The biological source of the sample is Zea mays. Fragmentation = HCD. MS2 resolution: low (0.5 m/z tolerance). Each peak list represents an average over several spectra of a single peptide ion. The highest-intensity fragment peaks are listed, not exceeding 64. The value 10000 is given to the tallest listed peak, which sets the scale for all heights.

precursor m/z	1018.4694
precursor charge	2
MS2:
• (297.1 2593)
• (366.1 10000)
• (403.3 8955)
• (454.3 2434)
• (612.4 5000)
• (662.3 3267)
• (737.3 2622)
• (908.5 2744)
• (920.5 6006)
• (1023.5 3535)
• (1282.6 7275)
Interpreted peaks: 403.3 = y(3), 662.3 = y(6), 1282.6 = y(12), 612.4 = b(6), 366.1 = b(4)-H2O, 737.3 = b(8)-NH3
Leading candidate: NPATLDAALFDSTGGSDNNR (prob. 0.60)